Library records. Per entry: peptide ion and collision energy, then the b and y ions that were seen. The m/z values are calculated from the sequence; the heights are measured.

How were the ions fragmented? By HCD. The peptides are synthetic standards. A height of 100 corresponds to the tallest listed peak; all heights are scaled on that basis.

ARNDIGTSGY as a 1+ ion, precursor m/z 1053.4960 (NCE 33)
228.146,15 (b2)
239.103,4 (y2)
342.188,9 (b3)
457.215,100 (b4)
570.299,14 (b5)
597.288,5 (y6)
815.401,5 (b8)
872.422,9 (b9)

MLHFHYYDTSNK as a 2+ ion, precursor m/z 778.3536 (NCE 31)
147.113,18 (y1)
261.156,24 (y2)
348.188,7 (y3)
382.191,100 (b3)
449.235,42 (y4)
529.259,26 (b4)
564.262,17 (y5)
656.291,60 (y10^2)
666.318,20 (b5)
712.833,5 (y11^2)
727.326,18 (y6)
829.381,8 (b6)
890.389,37 (y7)
992.445,5 (b7)
1027.448,52 (y8)
1107.472,17 (b8)
1174.516,24 (y9)
1409.594,5 (b11)

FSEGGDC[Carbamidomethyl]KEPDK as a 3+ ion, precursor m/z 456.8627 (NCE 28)
147.113,13 (y1)
235.108,15 (b2)
359.193,24 (y3)
388.684,20 (y6^2)
474.708,7 (y8^2)
488.235,6 (y4)
503.219,42 (y9^2)
567.740,46 (y10^2)
611.256,100 (y11^2)
1005.431,11 (y9)

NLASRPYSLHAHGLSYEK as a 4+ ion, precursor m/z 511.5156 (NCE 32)
147.113,15 (y1)
228.134,9 (b2)
276.155,5 (y2)
417.211,11 (y7^2)
439.219,3 (y3)
452.730,2 (y8^2)
501.253,2 (y13^3)
521.259,8 (y9^2)
526.251,7 (y4)
553.286,2 (y14^3)
577.801,3 (y10^2)
582.297,32 (y15^3)
605.976,100 (y16^3)
621.317,7 (y11^2)
639.335,2 (y5)
643.671,13 (y17^3)
696.356,16 (y6)
751.375,3 (y13^2)
833.415,15 (y7)
904.452,10 (y8)

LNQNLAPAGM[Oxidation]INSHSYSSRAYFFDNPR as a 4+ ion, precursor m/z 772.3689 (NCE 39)
175.119,37 (y1)
228.134,49 (b2)
272.172,21 (y2)
356.193,25 (b3)
386.215,100 (y3)
470.236,15 (b4)
501.242,6 (y4)
582.938,3 (y14^3)
583.320,6 (b5)
593.294,6 (y9^2)
636.810,3 (y10^2)
648.310,6 (y5)
649.963,3 (y16^3)
680.326,6 (y11^2)
687.657,4 (y17^3)
755.676,3 (y19^3)
761.857,8 (y12^2)
779.355,6 (y20^3)
795.378,8 (y6)
805.373,26 (y13^2)
811.706,13 (y21^3)
873.903,22 (y14^2)
917.419,22 (y15^2)
958.442,8 (y7)
974.440,38 (y16^2)
1029.479,10 (y8)
1029.495,10 (b19^2)
1030.982,18 (y17^2)
1168.529,6 (y20^2)
1217.056,5 (y21^2)

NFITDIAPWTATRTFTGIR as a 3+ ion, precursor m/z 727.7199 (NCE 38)
175.119,37 (y1)
262.119,57 (b2)
345.224,3 (y3)
375.203,34 (b3)
446.272,2 (y4)
511.791,2 (y9^2)
562.315,4 (y10^2)
593.341,4 (y5)
655.354,5 (y11^2)
694.388,8 (y6)
703.881,64 (y12^2)
739.399,50 (y13^2)
795.941,89 (y14^2)
853.455,34 (y15^2)
903.979,100 (y16^2)
960.521,55 (y17^2)